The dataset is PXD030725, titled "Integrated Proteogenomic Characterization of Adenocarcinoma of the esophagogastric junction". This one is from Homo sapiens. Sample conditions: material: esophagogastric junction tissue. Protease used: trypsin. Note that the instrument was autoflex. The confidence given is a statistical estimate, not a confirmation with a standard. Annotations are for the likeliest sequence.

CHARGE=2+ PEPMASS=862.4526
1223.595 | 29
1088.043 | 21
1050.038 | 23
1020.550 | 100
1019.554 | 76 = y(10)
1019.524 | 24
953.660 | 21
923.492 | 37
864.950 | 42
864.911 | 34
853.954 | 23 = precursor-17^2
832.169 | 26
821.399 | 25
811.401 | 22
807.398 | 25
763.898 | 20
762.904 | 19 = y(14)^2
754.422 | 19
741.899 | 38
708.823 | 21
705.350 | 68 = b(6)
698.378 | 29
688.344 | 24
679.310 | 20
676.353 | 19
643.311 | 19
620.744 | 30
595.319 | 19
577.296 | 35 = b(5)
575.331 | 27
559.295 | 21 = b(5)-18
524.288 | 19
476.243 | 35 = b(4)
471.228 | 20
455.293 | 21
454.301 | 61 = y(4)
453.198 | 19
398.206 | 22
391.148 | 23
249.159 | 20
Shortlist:
1) AQLYTQPPGEGQPPLK (confidence 90%)
Formula: C78H122N20O24 | Calculated monoisotopic mass: 1722.8941 Da | Precursor mass error: -2.0 ppm | Intensity explained: 28% | Protein match: Protein FAM83E (FAM83E, Q2M2I3) | Species: Homo sapiens | Stretches of unproven order: A1-Q2, L3-Y4, P7-Q12, P13-K16